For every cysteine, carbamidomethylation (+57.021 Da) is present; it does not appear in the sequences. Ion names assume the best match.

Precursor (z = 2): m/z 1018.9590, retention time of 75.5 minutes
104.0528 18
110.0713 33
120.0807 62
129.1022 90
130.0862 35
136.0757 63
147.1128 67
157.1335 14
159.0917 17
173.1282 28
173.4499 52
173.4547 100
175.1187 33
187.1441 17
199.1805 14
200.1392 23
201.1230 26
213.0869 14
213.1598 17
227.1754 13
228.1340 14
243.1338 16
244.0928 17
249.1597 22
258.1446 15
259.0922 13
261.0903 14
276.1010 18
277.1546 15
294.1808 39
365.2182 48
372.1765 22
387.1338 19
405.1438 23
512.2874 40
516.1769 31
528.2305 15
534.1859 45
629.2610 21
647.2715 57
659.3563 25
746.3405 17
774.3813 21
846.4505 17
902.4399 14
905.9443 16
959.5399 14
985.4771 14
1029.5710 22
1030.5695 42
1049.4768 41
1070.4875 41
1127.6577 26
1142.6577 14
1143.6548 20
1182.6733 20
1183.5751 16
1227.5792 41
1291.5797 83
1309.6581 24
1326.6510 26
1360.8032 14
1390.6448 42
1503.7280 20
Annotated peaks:
147.1128: y1 +K
294.1808: y2 +F
365.2182: y3 +A
512.2874: y4 +F
659.3563: y5 +F
774.3813: y6 +D
902.4399: y7 +Q
1049.4768: y8 +M(ox)
1291.5797: y10 +NQ
1390.6448: y11 +V
1503.7280: y12 +L
276.1010: b3 +SGM
405.1438: b4 +E
534.1859: b5 +E
647.2715: b6 +L
746.3405: b7 +V
129.1022: y1-18
130.0862: y1-17
277.1546: y2-17
985.4771: y8-64
1227.5792: y10-64
1326.6510: y11-64
387.1338: b4-18
516.1769: b5-18
629.2610: b6-18
213.1598: int. LV
243.1338: int. EL
244.0928: int. QD
259.0922: int. EE
261.0903: int. ME
372.1765: int. EEL
104.0528: Imm-M
120.0807: Imm-F
Leading candidate: SGMEELVNQM(ox)QDFFAFK (confidence 0.99)
PTMs: oxidation on M10
Formula: C90H133N21O29S2
Mass error: +0.7 ppm
Share of listed intensity explained: 57%
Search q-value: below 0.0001
Stretches of unproven order: S1-M3, N8-Q9

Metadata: Organisms in this study: Sulfurospirillum multivorans and Sulfurospirillum cavolei NBRC 109482. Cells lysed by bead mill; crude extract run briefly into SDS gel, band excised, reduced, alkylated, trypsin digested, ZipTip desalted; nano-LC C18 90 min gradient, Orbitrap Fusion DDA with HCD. Experimental condition: material: cells; extract: crude extract, short SDS gel cleanup. Digested with trypsin. Data were collected with HCD fragmentation on Orbitrap Fusion.